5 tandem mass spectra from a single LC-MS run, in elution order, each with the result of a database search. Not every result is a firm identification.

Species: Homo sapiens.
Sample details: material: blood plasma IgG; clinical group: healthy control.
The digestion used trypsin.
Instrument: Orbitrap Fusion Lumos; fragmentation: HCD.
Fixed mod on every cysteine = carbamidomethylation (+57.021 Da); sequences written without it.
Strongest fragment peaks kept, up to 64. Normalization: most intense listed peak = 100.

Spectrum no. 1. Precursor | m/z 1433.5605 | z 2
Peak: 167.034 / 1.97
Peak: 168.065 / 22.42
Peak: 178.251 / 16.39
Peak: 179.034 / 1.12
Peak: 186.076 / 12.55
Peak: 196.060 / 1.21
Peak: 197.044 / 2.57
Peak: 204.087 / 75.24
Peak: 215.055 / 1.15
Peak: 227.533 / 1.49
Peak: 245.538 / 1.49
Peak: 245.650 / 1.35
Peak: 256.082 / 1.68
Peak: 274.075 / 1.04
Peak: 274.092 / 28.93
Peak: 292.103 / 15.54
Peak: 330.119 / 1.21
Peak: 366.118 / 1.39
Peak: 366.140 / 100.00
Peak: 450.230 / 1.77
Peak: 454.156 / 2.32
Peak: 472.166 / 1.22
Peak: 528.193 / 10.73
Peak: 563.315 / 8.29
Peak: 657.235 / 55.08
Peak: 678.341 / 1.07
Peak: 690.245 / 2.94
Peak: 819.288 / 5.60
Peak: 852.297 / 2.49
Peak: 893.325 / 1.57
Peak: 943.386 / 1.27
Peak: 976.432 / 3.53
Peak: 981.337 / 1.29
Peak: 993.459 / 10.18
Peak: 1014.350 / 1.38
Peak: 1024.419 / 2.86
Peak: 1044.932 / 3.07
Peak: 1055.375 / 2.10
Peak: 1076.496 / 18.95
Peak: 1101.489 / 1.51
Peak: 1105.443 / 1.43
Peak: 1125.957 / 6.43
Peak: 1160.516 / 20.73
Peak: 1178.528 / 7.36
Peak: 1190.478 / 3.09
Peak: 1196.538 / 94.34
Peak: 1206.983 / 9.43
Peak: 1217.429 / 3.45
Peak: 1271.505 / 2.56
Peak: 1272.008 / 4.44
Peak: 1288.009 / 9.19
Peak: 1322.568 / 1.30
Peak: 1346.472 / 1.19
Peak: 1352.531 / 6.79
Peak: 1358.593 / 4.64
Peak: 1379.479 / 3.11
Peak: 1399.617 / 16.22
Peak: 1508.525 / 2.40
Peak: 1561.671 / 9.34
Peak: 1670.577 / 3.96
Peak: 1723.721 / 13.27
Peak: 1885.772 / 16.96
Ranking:
  N(+1872.65)NSDISSTR: 0.90
Matched peaks: 168.065 oxonium HexNAc-2H2O | 186.076 oxonium HexNAc-H2O | 204.087 oxonium HexNAc | 274.092 oxonium NeuAc-H2O | 292.103 oxonium NeuAc | 366.140 oxonium HexHexNAc | 450.230 y4 | 528.193 oxonium Hex2HexNAc | 563.315 y5 | 657.235 oxonium HexHexNAcNeuAc | 678.341 y6 | 943.386 Y5++ | 993.459 Y0 | 1196.538 Y1 | 1399.617 Y2 | 1561.671 Y3 | 1723.721 Y4 | 1885.772 Y5

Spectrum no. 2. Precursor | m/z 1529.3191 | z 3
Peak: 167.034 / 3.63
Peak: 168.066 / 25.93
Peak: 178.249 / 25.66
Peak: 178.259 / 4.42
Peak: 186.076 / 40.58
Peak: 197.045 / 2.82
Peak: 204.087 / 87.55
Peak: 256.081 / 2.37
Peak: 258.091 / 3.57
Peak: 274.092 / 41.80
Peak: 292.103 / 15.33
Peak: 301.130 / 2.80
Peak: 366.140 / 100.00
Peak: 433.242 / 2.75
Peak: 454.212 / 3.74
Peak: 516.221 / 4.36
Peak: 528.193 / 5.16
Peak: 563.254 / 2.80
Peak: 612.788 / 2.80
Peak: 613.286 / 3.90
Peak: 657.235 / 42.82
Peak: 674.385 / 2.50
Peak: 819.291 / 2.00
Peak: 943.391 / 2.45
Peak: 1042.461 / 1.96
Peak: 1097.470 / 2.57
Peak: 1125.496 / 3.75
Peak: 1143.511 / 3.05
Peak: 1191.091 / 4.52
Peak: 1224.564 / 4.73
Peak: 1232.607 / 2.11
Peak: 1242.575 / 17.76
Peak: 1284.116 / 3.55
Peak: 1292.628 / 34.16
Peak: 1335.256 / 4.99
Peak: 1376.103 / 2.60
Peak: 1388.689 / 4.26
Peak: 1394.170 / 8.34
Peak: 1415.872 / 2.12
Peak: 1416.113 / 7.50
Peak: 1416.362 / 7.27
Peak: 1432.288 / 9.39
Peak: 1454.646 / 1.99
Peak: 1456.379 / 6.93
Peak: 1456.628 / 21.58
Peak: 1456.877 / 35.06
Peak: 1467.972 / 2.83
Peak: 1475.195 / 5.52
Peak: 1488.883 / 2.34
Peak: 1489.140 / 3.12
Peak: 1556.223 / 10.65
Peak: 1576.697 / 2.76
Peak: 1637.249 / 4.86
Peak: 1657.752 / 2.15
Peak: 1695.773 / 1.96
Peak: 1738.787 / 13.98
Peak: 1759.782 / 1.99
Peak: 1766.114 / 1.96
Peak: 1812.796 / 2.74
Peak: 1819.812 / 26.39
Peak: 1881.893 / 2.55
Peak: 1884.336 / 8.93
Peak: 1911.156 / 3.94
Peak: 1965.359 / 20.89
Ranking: not identified

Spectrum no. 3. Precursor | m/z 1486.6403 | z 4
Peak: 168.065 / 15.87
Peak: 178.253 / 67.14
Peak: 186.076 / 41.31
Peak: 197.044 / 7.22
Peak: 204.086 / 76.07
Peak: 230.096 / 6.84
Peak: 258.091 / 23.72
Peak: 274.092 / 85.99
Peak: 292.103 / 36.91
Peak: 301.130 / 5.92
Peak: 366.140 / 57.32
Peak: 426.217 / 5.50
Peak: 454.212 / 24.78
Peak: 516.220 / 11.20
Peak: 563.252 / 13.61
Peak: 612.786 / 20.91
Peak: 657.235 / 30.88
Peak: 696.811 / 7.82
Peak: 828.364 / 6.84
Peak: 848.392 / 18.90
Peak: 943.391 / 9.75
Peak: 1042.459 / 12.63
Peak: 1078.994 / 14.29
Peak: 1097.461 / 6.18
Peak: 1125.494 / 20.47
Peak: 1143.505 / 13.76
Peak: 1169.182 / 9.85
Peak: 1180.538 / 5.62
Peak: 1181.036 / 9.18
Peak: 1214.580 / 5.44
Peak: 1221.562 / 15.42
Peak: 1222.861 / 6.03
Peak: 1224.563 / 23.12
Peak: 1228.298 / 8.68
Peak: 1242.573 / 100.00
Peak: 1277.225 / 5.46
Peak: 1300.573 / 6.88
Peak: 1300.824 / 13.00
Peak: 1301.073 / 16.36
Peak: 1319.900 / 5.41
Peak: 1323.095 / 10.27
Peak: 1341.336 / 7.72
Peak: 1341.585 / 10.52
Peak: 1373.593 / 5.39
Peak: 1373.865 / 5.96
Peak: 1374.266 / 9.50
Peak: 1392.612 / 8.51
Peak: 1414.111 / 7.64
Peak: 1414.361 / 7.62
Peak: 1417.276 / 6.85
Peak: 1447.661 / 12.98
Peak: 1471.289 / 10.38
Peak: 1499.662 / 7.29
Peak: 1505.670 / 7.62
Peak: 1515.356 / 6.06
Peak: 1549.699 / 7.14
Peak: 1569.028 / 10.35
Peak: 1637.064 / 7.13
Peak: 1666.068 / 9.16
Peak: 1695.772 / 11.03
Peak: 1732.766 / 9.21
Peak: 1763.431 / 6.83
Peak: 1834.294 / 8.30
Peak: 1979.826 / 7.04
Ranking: not identified

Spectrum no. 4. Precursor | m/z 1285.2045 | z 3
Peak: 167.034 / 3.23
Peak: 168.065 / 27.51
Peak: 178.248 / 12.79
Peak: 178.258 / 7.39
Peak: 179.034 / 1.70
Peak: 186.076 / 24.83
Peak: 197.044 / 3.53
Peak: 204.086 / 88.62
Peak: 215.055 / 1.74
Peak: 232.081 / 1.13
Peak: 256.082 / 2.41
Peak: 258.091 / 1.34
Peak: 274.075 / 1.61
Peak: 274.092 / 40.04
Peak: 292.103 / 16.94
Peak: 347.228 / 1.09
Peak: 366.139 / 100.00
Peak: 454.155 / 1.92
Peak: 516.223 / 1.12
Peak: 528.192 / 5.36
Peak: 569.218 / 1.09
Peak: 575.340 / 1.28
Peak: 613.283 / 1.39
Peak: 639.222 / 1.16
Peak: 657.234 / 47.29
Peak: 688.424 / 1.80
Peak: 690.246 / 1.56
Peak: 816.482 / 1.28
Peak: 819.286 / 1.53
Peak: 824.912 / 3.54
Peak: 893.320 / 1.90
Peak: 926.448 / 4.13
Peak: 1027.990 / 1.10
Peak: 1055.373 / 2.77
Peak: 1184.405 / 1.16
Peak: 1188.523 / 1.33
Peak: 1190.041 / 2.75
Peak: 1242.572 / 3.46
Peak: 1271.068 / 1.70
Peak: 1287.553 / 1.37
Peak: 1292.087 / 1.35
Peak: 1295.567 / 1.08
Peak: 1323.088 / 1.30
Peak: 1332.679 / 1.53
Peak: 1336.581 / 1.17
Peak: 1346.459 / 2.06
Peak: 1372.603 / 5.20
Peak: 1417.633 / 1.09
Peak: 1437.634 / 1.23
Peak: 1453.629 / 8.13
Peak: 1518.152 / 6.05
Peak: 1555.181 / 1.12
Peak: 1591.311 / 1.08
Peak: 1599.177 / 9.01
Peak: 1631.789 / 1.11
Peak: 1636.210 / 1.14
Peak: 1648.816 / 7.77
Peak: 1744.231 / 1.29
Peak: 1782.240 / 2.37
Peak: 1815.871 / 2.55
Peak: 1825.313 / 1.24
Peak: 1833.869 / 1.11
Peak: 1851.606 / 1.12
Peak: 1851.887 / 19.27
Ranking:
  N(+2204.77)TTCQDLQIEVTVK: 0.90
Matched peaks: 168.065 oxonium HexNAc-2H2O | 186.076 oxonium HexNAc-H2O | 204.086 oxonium HexNAc | 274.092 oxonium NeuAc-H2O | 292.103 oxonium NeuAc | 347.228 y3 | 366.139 oxonium HexHexNAc | 528.192 oxonium Hex2HexNAc | 575.340 y5 | 657.234 oxonium HexHexNAcNeuAc | 688.424 y6 | 816.482 y7 | 824.912 Y0++ | 926.448 Y1++ | 1027.990 Y2++ | 1190.041 Y4++ | 1271.068 Y5++ | 1332.679 y11 | 1648.816 Y0 | 1851.887 Y1

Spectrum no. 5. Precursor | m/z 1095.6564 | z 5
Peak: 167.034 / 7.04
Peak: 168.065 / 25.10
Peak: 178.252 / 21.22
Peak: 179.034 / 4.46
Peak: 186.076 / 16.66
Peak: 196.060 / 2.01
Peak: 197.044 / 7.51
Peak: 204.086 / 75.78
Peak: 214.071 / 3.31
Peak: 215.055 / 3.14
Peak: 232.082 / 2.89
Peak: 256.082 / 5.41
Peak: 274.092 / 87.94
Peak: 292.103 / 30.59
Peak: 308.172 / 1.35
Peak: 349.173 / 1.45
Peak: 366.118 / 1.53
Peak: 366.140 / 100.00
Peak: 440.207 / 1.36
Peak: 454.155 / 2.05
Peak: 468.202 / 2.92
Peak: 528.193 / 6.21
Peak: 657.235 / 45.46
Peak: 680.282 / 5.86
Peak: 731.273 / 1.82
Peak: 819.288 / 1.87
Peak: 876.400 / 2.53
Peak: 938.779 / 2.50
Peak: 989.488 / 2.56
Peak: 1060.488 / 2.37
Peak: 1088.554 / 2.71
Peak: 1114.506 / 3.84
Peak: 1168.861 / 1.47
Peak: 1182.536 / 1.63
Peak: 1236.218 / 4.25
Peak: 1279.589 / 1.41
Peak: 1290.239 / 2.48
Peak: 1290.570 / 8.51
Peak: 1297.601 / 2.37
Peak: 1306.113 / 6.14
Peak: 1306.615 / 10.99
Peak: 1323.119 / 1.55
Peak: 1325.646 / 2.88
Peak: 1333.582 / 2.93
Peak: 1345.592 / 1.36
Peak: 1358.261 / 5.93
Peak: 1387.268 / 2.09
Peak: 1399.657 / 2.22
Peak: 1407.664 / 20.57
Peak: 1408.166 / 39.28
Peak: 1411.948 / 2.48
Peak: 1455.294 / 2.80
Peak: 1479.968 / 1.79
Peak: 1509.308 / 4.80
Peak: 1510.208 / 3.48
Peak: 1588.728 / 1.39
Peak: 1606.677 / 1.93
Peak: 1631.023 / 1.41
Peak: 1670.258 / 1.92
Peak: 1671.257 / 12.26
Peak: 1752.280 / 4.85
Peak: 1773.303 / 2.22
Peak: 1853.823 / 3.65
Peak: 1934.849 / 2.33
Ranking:
  LGHCPDPVLVNGEFSSSGPVN(+2861.00)VSDK as its M+2 isotope: 0.90
Matched peaks: 168.065 oxonium HexNAc-2H2O | 186.076 oxonium HexNAc-H2O | 204.086 oxonium HexNAc | 274.092 oxonium NeuAc-H2O | 292.103 oxonium NeuAc | 308.172 b3 | 349.173 y3 | 366.140 oxonium HexHexNAc | 440.207 a4 | 468.202 b4 | 528.193 oxonium Hex2HexNAc | 657.235 oxonium HexHexNAcNeuAc | 680.282 b6 | 876.400 b8 | 938.779 Y1+++ | 989.488 b9 | 1060.488 Y3+++ | 1088.554 b10 | 1114.506 Y4+++ | 1407.664 Y1++ | 1408.166 Y1++ M+1 | 1671.257 Y4++ | 1752.280 Y5++